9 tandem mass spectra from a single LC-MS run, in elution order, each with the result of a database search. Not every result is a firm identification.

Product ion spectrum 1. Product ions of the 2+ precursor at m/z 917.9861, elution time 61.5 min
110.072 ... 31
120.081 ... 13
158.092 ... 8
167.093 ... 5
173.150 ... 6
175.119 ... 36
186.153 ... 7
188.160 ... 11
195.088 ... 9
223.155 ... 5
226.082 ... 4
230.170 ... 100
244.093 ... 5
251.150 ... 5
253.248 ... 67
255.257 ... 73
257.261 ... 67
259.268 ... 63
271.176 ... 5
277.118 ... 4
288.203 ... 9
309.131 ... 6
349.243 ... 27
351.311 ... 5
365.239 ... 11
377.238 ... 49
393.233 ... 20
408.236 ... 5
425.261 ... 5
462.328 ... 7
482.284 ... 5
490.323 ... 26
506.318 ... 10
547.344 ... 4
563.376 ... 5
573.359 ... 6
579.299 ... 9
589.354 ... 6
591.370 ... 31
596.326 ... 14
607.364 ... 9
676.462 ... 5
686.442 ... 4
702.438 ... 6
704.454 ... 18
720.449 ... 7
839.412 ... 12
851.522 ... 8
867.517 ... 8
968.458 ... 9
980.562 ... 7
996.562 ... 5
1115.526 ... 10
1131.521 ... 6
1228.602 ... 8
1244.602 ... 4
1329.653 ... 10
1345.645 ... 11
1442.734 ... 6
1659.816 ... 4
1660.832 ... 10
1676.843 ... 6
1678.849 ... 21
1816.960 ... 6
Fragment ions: -
ID: unknown

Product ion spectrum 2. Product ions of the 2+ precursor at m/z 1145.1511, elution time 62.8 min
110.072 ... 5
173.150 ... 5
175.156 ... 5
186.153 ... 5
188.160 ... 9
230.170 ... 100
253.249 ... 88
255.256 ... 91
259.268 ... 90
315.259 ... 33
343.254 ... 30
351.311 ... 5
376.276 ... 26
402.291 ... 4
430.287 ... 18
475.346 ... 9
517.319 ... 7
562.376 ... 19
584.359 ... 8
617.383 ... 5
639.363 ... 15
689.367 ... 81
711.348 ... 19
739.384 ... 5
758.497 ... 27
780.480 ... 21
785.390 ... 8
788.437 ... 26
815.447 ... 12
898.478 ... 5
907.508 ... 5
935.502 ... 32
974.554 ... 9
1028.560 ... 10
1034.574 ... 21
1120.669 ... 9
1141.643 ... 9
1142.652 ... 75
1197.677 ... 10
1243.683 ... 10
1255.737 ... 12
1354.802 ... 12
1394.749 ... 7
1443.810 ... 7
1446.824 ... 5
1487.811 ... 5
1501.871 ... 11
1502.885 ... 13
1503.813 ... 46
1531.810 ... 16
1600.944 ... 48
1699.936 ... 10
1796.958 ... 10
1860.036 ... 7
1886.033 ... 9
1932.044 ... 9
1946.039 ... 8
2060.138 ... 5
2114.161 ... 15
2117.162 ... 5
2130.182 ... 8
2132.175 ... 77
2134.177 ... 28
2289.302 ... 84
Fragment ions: -
ID: no confident match

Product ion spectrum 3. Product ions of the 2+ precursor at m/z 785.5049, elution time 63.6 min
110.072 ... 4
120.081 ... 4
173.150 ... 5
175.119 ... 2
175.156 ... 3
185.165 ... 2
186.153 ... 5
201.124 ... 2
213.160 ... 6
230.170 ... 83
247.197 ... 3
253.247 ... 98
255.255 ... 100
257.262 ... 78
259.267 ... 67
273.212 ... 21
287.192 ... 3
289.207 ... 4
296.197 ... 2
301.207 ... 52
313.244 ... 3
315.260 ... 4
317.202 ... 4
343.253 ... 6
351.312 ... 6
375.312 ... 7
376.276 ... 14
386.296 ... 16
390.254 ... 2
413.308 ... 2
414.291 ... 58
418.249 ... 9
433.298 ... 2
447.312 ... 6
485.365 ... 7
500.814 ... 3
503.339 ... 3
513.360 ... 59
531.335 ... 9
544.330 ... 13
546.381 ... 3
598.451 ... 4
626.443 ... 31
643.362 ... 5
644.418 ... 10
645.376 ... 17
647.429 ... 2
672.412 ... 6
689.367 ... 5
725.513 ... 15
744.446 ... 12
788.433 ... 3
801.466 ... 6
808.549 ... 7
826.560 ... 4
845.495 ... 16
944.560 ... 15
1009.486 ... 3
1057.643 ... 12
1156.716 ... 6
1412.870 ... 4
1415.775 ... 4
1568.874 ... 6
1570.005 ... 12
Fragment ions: 230.17 [whole tag], 273.21 [a1], 301.21 [b1], 376.28 [y1], 386.30 [a2], 414.29 [b2], 433.30 [y2], 485.37 [a3], 513.36 [b3], 544.33 [y3], 598.45 [a4], 626.44 [b4], 645.38 [y4], 725.51 [b5], 744.45 [y5], 808.55 [b6-H2O], 826.56 [b6], 845.50 [y6], 944.56 [y7], 1057.64 [y8], 1156.72 [y9], 1570.01 [precursor]
ID: (tmt)-AIVIVTVTE(-h2o)GK(tmt) (toss-up, 55%); alternatively (tmt)-AIVIVTVT(-h2o)EGK(tmt) (long shot, 30%)
These differ only in where the modification sits.

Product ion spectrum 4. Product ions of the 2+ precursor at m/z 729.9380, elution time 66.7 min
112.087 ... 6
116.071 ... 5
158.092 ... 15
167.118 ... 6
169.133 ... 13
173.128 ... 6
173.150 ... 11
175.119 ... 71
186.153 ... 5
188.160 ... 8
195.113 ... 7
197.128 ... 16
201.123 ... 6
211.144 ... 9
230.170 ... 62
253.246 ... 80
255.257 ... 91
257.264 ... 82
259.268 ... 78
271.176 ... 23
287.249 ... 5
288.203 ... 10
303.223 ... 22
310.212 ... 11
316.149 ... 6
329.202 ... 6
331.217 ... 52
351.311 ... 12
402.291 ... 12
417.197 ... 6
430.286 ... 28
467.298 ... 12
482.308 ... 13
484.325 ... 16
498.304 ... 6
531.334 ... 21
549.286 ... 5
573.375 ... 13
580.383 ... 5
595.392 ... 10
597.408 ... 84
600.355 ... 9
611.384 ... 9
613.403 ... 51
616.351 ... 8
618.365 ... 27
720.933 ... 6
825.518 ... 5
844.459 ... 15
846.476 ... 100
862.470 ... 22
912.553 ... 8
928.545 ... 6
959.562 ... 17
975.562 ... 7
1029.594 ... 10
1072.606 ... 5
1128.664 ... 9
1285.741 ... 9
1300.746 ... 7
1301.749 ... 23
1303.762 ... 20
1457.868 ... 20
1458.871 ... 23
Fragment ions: -
ID: unidentified

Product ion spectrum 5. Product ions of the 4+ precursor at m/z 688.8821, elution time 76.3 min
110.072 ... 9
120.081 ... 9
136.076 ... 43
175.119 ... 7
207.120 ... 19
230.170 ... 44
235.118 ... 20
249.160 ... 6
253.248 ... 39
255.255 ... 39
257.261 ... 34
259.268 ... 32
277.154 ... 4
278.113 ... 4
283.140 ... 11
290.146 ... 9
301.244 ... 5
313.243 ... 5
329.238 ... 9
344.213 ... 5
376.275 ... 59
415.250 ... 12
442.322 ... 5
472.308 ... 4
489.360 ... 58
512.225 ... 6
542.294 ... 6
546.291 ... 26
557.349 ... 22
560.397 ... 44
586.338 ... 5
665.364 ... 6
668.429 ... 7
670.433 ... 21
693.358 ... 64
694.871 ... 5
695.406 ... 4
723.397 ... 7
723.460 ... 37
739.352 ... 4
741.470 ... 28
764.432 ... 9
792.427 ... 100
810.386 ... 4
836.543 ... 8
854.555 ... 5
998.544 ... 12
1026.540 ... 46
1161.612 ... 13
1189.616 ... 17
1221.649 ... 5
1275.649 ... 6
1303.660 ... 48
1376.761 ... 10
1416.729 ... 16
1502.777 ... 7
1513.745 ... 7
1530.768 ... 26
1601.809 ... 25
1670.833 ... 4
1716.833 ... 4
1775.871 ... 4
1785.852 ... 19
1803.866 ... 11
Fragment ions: 110.07 [Imm-H], 120.08 [Imm-F], 136.08 [Imm-Y], 230.17 [whole tag], 235.12 [int(PH)], 249.16 [int(IY-CO)], 277.15 [int(IY)], 278.11 [int(YN)], 344.21 [b1], 376.28 [y1], 415.25 [b2], 489.36 [y2], 512.23 [int(PHYN)], 546.29 [b3], 560.40 [y3], 665.36 [a4], 693.36 [b4], 723.46 [y4], 739.35 [int(PHYNLN)], 764.43 [a5], 792.43 [b5], 836.54 [y5], 998.54 [a7], 1026.54 [b7], 1416.73 [b10], 1502.78 [a11], 1513.75 [b11-NH3], 1530.77 [b11], 1601.81 [b12], 1785.85 [b14-NH3]
ID: (tmt)-NAMFVPHYNLNANSIIYALK(tmt) selected as M+1 (likely, 70%); alternatively (tmt)-NAMFVPHYNLNAN(deam)SIIYALK(tmt) (long shot, 20%)
The extra dalton could be deamidation or an isotope peak.

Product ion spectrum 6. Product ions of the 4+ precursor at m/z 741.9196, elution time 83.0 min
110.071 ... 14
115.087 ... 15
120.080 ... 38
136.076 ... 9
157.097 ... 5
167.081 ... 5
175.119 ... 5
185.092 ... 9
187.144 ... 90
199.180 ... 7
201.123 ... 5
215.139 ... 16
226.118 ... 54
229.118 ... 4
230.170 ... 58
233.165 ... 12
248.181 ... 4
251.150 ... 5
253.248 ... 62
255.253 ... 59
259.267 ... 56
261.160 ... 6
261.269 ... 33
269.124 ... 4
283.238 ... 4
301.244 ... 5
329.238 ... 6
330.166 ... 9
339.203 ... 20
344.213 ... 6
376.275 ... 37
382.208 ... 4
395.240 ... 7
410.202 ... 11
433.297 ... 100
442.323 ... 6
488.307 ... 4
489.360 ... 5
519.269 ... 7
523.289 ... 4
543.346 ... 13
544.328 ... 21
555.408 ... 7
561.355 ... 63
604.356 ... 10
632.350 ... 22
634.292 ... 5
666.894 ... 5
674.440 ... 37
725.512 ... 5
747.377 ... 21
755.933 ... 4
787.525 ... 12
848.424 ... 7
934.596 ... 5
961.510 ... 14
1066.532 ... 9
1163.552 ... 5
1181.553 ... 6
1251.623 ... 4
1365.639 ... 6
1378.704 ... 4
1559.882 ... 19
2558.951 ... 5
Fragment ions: 110.07 [Imm-H], 120.08 [Imm-F], 136.08 [Imm-Y], 157.10 [int(PS-CO)], 167.08 [int(PS-H2O)], 185.09 [int(PS)], 187.14 [a2], 201.12 [int(ID-CO)], 215.14 [b2], 226.12 [int(PQ)], 229.12 [int(ID)], 230.17 [whole tag], 233.17 [int(IF-CO)], 251.15 [int(LH)], 261.16 [int(IF)], 269.12 [int(PNG)], 330.17 [b3], 339.20 [int(PQL)], 376.28 [y1], 382.21 [int(PNGL)], 410.20 [int(PSPQ)], 433.30 [y2], 519.27 [int(PNGLH)], 523.29 [int(PSPQL)], 543.35 [y3-H2O], 544.33 [y3-NH3], 561.36 [y3], 632.35 [int(PNGLHL)], 674.44 [y4], 787.53 [y5], 848.42 [b8], 934.60 [y6], 961.51 [b9]
ID: TIDPNGLHLPSYSPSPQLIFIIQGK(tmt) (very likely, 90%)
Modifications: a TMT 6/10/11-plex tag on K25

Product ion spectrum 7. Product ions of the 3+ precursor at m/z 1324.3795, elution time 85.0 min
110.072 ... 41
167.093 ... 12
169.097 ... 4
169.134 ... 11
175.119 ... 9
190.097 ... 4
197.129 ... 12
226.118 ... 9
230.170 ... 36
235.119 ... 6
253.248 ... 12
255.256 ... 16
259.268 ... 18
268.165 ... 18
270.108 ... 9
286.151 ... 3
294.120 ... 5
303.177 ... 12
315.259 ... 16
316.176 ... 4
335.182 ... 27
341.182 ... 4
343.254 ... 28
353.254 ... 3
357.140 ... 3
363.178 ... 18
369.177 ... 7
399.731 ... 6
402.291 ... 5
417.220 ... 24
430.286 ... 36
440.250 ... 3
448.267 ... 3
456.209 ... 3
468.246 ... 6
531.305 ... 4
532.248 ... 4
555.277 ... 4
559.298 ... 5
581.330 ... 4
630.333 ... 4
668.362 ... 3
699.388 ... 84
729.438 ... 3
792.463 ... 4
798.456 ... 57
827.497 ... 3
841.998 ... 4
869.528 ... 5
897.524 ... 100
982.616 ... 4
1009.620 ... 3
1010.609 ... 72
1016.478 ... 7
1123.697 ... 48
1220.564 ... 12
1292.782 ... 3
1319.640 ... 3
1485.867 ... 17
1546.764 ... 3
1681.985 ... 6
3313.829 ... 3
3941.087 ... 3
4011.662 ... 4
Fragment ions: 110.07 [Imm-H], 169.10 [int(PA)], 169.13 [int(PV-CO)], 175.12 [y1], 197.13 [int(PV)], 226.12 [int(PAG)], 230.17 [whole tag], 235.12 [int(HP)], 268.17 [int(PVA)], 270.11 [int(PGD)], 286.15 [y2-NH3], 303.18 [y2], 315.26 [a1], 343.25 [b1], 357.14 [int(SPGD)], 363.18 [int(PAGH)], 369.18 [int(PGDV)], 402.29 [a2], 417.22 [y3], 430.29 [b2], 468.25 [int(PGDVV)], 532.25 [y4], 559.30 [int(PAGHPV)], 581.33 [int(PGDVVI)], 699.39 [b5], 798.46 [b6], 869.53 [a7], 897.52 [b7], 982.62 [a8], 1010.61 [b8], 1016.48 [y9], 1123.70 [b9], 1220.56 [y11], 1319.64 [y12], 1485.87 [b13], 1546.76 [y14], 1681.99 [b15]
ID: (tmt)-LSPGDVVIIPAGHPVAISASSNLNLVGFGINAEN(deam)NQR (very likely, 85%)
Modifications: a TMT 6/10/11-plex tag on the N-terminus and deamidation on N34

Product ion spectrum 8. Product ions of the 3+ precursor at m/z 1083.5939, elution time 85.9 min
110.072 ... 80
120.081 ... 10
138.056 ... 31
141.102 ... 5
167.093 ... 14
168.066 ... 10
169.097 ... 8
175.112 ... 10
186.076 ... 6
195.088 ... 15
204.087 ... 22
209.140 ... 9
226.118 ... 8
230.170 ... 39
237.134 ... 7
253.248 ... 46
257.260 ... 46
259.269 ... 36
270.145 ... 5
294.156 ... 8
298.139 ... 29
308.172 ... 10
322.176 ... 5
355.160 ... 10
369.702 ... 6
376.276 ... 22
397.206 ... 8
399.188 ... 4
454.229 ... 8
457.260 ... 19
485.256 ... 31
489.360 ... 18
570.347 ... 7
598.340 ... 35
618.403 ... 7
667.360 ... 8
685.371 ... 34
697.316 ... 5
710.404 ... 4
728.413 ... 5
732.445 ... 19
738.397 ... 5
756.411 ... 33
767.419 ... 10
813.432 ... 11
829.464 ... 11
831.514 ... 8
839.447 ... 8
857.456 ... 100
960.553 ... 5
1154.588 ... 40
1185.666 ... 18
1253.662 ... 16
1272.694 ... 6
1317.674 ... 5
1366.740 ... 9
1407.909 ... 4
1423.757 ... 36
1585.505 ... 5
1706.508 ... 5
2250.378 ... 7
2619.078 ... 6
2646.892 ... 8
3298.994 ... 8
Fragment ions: 110.07 [Imm-H], 120.08 [Imm-F], 141.10 [int(PA-CO)], 167.09 [int(GH-CO)], 169.10 [int(PA)], 195.09 [int(GH)], 209.14 [int(HV-CO)], 226.12 [int(PQ)], 230.17 [whole tag], 237.13 [int(HV)], 270.15 [int(ATP)], 294.16 [int(GHV)], 298.14 [int(PAE)], 308.17 [int(LGH)], 355.16 [int(PQE)], 376.28 [y1], 397.21 [int(PAEV)], 399.19 [int(TPAE)], 454.23 [int(PQEV)], 457.26 [a3], 485.26 [b3], 489.36 [y2], 570.35 [a4], 598.34 [b4], 618.40 [y3], 667.36 [b5-H2O], 685.37 [b5], 697.32 [int(PQEVNE)], 728.41 [a6], 732.45 [y4], 738.40 [b6-H2O], 756.41 [b6], 829.46 [a7], 831.51 [y5], 839.45 [b7-H2O], 857.46 [b7], 960.55 [y6], 1154.59 [b10], 1185.67 [y8], 1253.66 [b11], 1272.69 [y9], 1366.74 [b12], 1423.76 [b13]
ID: (tmt)-D(-h2o)SAISATPAEVLGHVFGLSPQEVNELK(tmt) (toss-up, 55%); alternatively (tmt)-DS(-h2o)AISATPAEVLGHVFGLSPQEVNELK(tmt) (long shot, 30%)
These differ only in where the modification sits.

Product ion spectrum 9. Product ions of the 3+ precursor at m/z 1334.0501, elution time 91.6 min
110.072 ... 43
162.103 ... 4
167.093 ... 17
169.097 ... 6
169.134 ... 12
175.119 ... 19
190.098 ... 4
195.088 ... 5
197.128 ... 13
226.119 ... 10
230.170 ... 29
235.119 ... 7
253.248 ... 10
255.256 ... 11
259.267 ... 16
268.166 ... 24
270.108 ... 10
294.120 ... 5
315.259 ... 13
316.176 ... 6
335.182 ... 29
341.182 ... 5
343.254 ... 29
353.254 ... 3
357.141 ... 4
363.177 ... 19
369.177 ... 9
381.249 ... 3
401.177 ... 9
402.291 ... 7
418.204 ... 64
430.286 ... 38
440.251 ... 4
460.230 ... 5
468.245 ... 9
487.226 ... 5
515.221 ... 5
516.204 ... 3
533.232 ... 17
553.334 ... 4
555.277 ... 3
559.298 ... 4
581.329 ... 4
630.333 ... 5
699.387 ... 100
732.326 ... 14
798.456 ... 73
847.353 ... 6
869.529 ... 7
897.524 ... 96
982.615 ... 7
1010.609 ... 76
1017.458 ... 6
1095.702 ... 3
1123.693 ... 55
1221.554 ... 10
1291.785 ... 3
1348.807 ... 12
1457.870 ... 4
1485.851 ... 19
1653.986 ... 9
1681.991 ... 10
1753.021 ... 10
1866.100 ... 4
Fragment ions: 110.07 [Imm-H], 167.09 [int(GH-CO)], 169.10 [int(PA)], 169.13 [int(PV-CO)], 175.12 [y1], 195.09 [int(GH)], 197.13 [int(PV)], 226.12 [int(PAG)], 230.17 [whole tag], 235.12 [int(HP)], 268.17 [int(PVA)], 270.11 [int(PGD)], 315.26 [a1], 343.25 [b1], 357.14 [int(SPGD)], 363.18 [int(PAGH)], 369.18 [int(PGDV)], 381.25 [int(PVAI)], 401.18 [y3-NH3], 402.29 [a2], 418.20 [y3], 430.29 [b2], 460.23 [int(PAGHP)], 468.25 [int(PGDVV)], 515.22 [y4-H2O], 516.20 [y4-NH3], 533.23 [y4], 553.33 [int(PVAITA)], 559.30 [int(PAGHPV)], 581.33 [int(PGDVVI)], 699.39 [b5], 798.46 [b6], 847.35 [y7], 869.53 [a7], 897.52 [b7], 982.62 [a8], 1010.61 [b8], 1017.46 [y9], 1095.70 [a9], 1123.69 [b9], 1221.55 [y11], 1291.79 [b11], 1348.81 [b12], 1457.87 [a13], 1485.85 [b13], 1653.99 [a15], 1681.99 [b15], 1753.02 [b16], 1866.10 [b17]
ID: (tmt)-LSPGDVVIIPAGHPVAITASSNLNLLGFGINAEN(deam)NER (very likely, 95%)
Modifications: a TMT 6/10/11-plex tag on the N-terminus and deamidation on N34

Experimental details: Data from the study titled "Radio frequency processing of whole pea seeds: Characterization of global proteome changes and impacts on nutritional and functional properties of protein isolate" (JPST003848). organism=Lathyrus oleraceus subsp. oleraceus. Conditions of this sample: material: seed protein isolate. The digestion used trypsin. Instrument used: Q Exactive.